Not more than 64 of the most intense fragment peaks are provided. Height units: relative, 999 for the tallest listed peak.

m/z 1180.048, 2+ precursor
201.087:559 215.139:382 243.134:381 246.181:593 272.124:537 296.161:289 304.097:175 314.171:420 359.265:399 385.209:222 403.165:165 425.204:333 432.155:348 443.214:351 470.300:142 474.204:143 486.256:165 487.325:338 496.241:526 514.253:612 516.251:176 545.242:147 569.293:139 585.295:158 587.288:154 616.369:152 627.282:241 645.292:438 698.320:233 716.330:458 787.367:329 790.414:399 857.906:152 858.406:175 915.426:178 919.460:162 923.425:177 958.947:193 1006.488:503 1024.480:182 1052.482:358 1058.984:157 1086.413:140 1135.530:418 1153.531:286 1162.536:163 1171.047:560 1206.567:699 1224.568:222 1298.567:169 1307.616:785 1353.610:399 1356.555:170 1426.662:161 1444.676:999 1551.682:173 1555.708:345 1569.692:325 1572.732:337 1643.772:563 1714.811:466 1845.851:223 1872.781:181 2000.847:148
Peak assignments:
  246.181 y_2
  359.265 y_3
  487.325 y_4
  616.369 y_5
  790.414 y_6
  919.460 y_7
  1006.488 y_8
  1135.530 y_9
  1206.567 y_10
  1307.616 y_11
  1444.676 y_12
  1572.732 y_13
  1643.772 y_14
  1714.811 y_15
  857.906 y_15²⁺
  1845.851 y_16
  923.425 y_16²⁺
  958.947 y_17²⁺
  1058.984 y_19²⁺
  243.134 b_2
  314.171 b_3
  443.214 b_4
  514.253 b_5
  645.292 b_6
  716.330 b_7
  787.367 b_8
  915.426 b_9
  1052.482 b_10
  1153.531 b_11
  1224.568 b_12
  1353.610 b_13
  1569.692 b_15
  1872.781 b_17
  2000.847 b_18
  470.300 y_4-NH3
  1426.662 y_12-H2O
  1555.708 y_13-NH3
  296.161 b_3-H2O
  425.204 b_4-H2O
  496.241 b_5-H2O
  627.282 b_6-H2O
  698.320 b_7-H2O
  1551.682 b_15-H2O
  215.139 a_2
  486.256 a_5
  1171.047 prec-H2O²⁺
  201.087 int. AE
  272.124 int. AEA
  304.097 int. EC[Propionamide]
  385.209 int. LAEA
  403.165 int. AEAM
  432.155 int. C[Propionamide]EQ
  545.242 int. C[Propionamide]EQL
  858.406 y_15²⁺ 13C
Proposed peptides:
1. ELAEAMAAQHTAESEC[Propionamide]EQLVK: 0.90
Modified residues: propionamide on C16 | Cleavages seen: 18 of 20 | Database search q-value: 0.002 | Protein match: Nuclear mitotic apparatus protein 1 (NUMA1, Q14980) | Species: Homo sapiens | Order taken from the database: E1-L2, V20-K21

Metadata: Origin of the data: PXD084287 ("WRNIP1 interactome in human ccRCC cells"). The material is from Homo sapiens. Sample conditions: strain: 786-O; material: cell lysate immunoprecipitate; health: clear cell renal cell carcinoma; treatment: MG132; time: 6 h; extract: anti-WRNIP1 immunoprecipitation. The proteins were cleaved with trypsin. MS2 spectra: HCD, acquired on Q Exactive HF.